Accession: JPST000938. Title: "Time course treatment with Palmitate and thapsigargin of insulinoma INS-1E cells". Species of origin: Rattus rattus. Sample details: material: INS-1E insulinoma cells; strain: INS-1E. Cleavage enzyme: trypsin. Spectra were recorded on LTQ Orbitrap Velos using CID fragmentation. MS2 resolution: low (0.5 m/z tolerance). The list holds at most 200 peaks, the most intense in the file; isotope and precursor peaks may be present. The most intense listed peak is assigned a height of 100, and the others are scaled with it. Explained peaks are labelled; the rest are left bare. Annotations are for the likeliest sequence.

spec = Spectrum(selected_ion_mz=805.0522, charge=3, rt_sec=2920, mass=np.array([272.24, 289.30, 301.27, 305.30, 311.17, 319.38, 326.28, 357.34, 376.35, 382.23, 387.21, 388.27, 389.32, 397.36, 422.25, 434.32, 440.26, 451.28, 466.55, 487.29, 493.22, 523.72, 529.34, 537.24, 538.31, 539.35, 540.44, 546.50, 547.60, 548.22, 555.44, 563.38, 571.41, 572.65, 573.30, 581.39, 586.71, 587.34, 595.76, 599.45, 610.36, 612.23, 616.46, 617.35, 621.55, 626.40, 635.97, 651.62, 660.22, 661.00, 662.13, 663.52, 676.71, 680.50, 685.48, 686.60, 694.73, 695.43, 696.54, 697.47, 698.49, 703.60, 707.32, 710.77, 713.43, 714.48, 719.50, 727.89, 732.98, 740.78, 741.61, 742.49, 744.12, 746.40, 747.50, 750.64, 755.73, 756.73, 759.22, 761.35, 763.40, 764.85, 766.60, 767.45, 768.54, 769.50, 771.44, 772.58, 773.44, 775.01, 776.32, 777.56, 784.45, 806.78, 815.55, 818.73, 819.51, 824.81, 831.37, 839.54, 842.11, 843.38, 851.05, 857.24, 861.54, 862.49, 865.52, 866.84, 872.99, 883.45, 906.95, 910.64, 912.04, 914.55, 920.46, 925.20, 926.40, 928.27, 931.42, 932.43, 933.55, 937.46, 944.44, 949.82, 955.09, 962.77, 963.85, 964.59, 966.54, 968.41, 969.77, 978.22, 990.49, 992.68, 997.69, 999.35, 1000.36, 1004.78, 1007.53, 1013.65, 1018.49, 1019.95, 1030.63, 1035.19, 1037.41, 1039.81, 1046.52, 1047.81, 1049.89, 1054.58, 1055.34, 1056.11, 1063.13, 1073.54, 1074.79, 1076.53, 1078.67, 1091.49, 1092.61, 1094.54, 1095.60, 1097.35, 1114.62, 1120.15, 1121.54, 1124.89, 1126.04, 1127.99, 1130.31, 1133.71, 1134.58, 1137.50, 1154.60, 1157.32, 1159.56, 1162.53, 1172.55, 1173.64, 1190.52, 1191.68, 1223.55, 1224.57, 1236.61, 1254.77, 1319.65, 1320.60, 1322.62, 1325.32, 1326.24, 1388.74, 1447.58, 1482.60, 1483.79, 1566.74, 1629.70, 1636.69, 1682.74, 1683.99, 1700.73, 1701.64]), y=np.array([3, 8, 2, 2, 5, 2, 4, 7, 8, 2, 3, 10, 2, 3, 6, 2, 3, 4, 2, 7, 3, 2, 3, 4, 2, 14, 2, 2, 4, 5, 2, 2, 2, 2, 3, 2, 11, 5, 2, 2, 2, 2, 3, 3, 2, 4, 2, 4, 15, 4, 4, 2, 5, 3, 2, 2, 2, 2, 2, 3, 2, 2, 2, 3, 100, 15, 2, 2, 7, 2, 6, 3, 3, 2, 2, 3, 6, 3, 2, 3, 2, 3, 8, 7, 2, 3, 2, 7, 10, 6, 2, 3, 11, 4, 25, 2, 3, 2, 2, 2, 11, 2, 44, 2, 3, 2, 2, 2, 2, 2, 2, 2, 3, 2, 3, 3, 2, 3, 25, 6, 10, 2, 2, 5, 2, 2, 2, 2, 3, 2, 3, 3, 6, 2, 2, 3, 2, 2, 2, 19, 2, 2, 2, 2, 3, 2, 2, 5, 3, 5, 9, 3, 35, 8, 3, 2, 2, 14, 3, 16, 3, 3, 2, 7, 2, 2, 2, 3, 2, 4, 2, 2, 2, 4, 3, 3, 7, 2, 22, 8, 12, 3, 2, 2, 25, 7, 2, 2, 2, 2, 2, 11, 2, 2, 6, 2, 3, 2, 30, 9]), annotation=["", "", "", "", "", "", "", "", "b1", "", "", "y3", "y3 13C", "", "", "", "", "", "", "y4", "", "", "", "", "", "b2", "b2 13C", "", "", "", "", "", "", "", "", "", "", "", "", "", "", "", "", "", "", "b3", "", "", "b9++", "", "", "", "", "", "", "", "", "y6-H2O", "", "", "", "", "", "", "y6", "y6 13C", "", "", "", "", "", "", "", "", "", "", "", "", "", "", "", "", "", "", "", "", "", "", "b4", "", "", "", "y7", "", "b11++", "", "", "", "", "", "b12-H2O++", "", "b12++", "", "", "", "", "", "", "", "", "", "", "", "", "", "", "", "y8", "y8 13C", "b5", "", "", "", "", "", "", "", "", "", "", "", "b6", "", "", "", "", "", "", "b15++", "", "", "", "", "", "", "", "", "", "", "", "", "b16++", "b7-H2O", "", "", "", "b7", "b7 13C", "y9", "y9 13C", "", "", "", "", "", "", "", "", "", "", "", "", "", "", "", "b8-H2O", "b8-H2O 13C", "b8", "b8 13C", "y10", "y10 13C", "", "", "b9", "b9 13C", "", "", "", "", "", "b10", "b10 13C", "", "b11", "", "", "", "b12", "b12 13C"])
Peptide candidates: {"[iTRAQ8plex]-AYSFC[Carbamidomethyl]GTVEYM[Oxidation]APEVVNR": "almost certain, 99%"}
Modified residues: an iTRAQ 8-plex tag on the N-terminus, carbamidomethylation on C5 and oxidation on M11
Calculated monoisotopic mass: 2412.1397 Da
Precursor error: -2.0 ppm
Share of listed intensity explained: 55%
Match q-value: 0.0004
Measured neutral mass: 2412.135 Da
Stretches of unproven order: P13-E14, N17-R18